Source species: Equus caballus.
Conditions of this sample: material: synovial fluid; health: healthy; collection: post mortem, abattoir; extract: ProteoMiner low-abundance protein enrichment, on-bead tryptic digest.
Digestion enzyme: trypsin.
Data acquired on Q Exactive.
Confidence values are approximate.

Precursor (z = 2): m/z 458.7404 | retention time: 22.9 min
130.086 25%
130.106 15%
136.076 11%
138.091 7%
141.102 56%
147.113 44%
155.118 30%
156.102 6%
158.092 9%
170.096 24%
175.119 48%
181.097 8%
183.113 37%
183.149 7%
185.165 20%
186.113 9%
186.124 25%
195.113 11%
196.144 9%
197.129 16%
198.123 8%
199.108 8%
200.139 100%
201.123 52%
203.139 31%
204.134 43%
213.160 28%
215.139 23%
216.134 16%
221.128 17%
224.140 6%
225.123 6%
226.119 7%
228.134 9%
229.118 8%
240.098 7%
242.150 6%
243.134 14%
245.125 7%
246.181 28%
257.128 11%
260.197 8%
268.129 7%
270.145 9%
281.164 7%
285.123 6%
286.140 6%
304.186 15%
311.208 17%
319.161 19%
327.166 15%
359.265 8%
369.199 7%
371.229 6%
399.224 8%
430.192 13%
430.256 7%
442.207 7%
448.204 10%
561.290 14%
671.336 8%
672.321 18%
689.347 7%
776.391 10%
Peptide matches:
- NIQLEDGK: highly likely
- NLQLEDGK: less likely
The sequence fits with Ile and with Leu.
Chemical formula: C38H65N11O15
Precursor neutral mass: 915.466 Da
Order not shown by the fragments: N1-I2
Ions assigned, assuming the first: y1-NH3 at 130.086, y1 at 147.113, y2-H2O at 186.124, a2 at 200.139, y2 at 204.134, b2 at 228.134, y3 at 319.161, y4-H2O at 430.192, y4 at 448.204, y5 at 561.290, y6-H2O at 671.336, y6-NH3 at 672.321, y6 at 689.347